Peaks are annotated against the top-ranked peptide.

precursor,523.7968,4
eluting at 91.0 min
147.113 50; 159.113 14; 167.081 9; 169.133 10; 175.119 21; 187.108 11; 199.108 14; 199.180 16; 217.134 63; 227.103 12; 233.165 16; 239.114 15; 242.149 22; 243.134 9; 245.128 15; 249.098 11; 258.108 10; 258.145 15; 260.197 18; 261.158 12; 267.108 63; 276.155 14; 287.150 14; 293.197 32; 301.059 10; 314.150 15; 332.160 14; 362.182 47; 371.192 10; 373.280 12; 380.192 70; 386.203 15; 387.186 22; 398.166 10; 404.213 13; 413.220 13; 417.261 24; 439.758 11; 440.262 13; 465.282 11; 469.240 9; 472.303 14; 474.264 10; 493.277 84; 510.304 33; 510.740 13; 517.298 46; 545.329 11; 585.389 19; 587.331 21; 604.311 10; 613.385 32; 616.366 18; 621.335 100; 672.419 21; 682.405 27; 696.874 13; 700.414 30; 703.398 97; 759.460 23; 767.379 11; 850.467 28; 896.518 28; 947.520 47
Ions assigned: 147.113 y1+ | 613.385 b5+ | 700.414 b6+ | 896.518 y8+ | 682.405 b6-H2O+ | 417.261 b3+ | 759.460 y7+ | 672.419 a6+ | 585.389 a5+ | 260.197 y2+ | 233.165 a2+ | 696.874 y13++ | 373.280 y3+ | 261.158 b2+ | 439.758 y8-H2O++ | 545.329 y5+
What it could be:
#1 LFRPVSPEGNVHTLGDLLK	0.99
Modified residues: none; Chemical formula: C95H154N26O27; Explained intensity: 23%; Bonds covered: 10 of 18; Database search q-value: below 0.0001; Protein match: Autophagy protein 5 (atg5, A0A8P4GEG3); Protein positions: 213-231; Residues whose order the peaks leave open: L1-F2, P4-V5, P7-V11, T13-L14, G15-D16
Probable second peptide in the scan: HELLQPFSVLQEK/3 at m/z 523.29, with 267.108 b2+ | 276.155 y2+ | 380.192 b3+ | 404.213 y3+ | 493.277 b4+ | 517.298 y4+ | 616.366 y5+ | 621.335 b5+ | 703.398 y6+ | 850.467 y7+ | 947.520 y8+

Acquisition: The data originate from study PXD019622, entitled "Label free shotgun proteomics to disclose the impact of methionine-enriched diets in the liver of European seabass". The sample material stems from Dicentrarchus labrax. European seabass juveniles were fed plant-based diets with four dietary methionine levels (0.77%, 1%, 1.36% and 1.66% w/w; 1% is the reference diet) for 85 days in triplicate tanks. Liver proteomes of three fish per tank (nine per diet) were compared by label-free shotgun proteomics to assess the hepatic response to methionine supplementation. Proteolysis: trypsin. Instrument of acquisition: Q Exactive.